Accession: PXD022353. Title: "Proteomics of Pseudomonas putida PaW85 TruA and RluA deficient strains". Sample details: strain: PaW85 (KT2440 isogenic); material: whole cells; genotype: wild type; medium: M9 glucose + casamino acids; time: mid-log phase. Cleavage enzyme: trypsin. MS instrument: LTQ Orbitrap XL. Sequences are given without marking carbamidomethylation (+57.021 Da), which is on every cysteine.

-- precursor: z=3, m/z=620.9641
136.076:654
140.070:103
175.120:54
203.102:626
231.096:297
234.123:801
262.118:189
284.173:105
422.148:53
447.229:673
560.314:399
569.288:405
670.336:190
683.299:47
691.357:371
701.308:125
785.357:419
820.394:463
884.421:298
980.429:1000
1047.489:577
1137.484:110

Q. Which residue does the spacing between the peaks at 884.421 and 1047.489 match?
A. The observed gap, 163.068, agrees with the residue mass of tyrosine (Y), 163.063.

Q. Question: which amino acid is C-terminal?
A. The residue is lysine (K).

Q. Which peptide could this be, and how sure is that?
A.
  TEGDVQAIYVDTPGMHK	secure

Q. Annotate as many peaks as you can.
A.
- 136.076: immonium Y
- 203.102: a2
- 231.096: b2
- 284.173: y2
- 569.288: y5
- 670.336: y6
- 683.299: b7-H2O
- 701.308: b7
- 785.357: y7
- 884.421: y8
- 1047.489: y9

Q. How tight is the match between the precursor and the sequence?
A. Theoretical m/z = 620.9647, thus error = -1.0 ppm.

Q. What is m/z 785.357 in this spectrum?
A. m/z 785.357 is labelled y7, which refers to the last 7 residues (DTPGMHK), charge 1+.

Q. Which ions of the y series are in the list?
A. y2, y5, y6, y7, y8 and y9.

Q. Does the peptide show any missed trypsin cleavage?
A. It has none.